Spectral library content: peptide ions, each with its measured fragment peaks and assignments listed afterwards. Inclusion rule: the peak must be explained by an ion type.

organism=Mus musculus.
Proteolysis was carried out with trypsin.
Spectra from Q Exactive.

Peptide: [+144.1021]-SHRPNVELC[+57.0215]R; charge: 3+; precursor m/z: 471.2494
(110.071,37) = Imm-H
(112.087,21) = Imm-R-NH3
(133.043,24) = Imm-C(cam)
(145.109,50) = cleaved tag
(157.108,11) = y1-H2O
(158.092,28) = y1-NH3
(175.119,80) = y1
(204.145,10) = a1
(212.103,23) = int. PN
(232.141,13) = b1
(254.641,22) = b3-NH3²⁺
(318.123,33) = y2-NH3
(335.149,17) = y2
(360.189,15) = b5-NH3²⁺
(368.702,15) = b5²⁺
(369.199,12) = b2
(418.237,12) = b6²⁺
(448.233,48) = y3
(482.758,68) = b7²⁺
(508.275,41) = b3-NH3
(539.301,10) = b8²⁺
(577.276,43) = y4
(590.805,26) = y9²⁺
(676.346,29) = y5
(790.388,21) = y6
(887.441,100) = y7
(964.508,14) = b7
(1026.517,11) = y8-NH3
How sure: confident

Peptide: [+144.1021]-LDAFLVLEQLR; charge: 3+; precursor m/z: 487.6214
(101.071,4) = Imm-Q
(102.055,2) = Imm-E
(120.081,21) = Imm-F
(145.108,6) = cleaved tag
(158.092,8) = y1-NH3
(175.119,26) = y1
(185.165,10) = int. LV-CO
(213.160,4) = int. LV
(215.139,8) = int. LE-CO
(230.198,2) = a1
(240.098,6) = int. EQ-H2O
(242.150,2) = int. QL
(243.134,7) = int. LE
(258.108,5) = int. EQ
(258.193,4) = b1
(271.176,10) = y2-NH3
(288.202,8) = y2
(353.181,3) = int. LEQ-H2O
(371.192,9) = int. LEQ
(373.220,29) = b2
(398.250,3) = y3-H2O
(399.234,7) = y3-NH3
(416.261,37) = y3
(444.257,77) = b3
(527.293,9) = y4-H2O
(528.276,4) = y4-NH3
(545.304,69) = y4
(563.331,42) = a4
(591.326,100) = b4
(641.361,4) = y5-NH3
(658.388,98) = y5
(676.415,7) = a5
(704.410,40) = b5
(757.457,35) = y6
(803.479,5) = b6
(870.542,4) = y7
How sure: fairly confident

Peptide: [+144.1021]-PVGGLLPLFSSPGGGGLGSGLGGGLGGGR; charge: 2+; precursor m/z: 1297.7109
(120.081,4) = Imm-F
(145.108,15) = cleaved tag
(158.092,3) = y1-NH3
(175.118,9) = y1
(183.149,6) = int. LP-CO
(211.144,5) = int. LP
(242.161,11) = b1
(313.236,14) = a2
(341.230,13) = b2
(398.251,9) = b3
(455.273,59) = b4
(459.265,3) = y5
(516.292,4) = y6
(540.362,59) = a5
(568.357,100) = b5
(573.308,3) = y7
(630.331,6) = y8
(653.447,14) = a6
(681.442,48) = b6
(743.418,6) = y9
(778.496,3) = b7
(887.472,4) = y11
(891.575,7) = b8
(944.487,7) = y12
(1114.596,3) = y14
(1171.612,4) = y15
(1382.702,17) = y18
(1469.741,6) = y19
(1556.775,8) = y20
(1913.981,7) = y23
How sure: confident

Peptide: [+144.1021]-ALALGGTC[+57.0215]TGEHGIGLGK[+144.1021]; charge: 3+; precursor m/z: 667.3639
(110.071,63) = Imm-H
(133.043,12) = Imm-C(cam)
(145.109,36) = cleaved tag
(157.134,11) = int. LA-CO
(185.128,16) = int. LA
(188.151,20) = a1
(195.088,19) = int. HG
(216.098,5) = int. GGT
(216.146,37) = b1
(228.135,6) = int. LGG
(262.086,5) = int. TC[+57.0215]
(267.109,7) = int. EH
(291.215,45) = y1
(301.235,10) = a2
(308.172,5) = int. HGI
(324.130,8) = int. GEH
(329.230,39) = b2
(348.236,68) = y2
(372.273,13) = a3
(381.152,5) = int. GEHG
(400.268,97) = b3
(413.257,23) = y7²⁺
(461.321,24) = y3
(485.356,7) = a4
(513.352,31) = b4
(518.342,100) = y4
(556.812,5) = y10²⁺
(570.374,17) = b5
(627.395,17) = b6
(631.427,30) = y5
(636.829,6) = y11²⁺
(656.827,10) = b12²⁺
(685.338,9) = b13²⁺
(688.448,95) = y6
(710.433,10) = b7-H2O
(728.444,12) = b7
(735.370,5) = y14-H2O²⁺
(744.374,15) = y14²⁺
(800.917,7) = y15²⁺
(825.508,31) = y7
(836.433,5) = y16²⁺
(1011.571,13) = y9
(1046.544,5) = b10
(1112.624,8) = y10
(1175.585,12) = b11
How sure: confident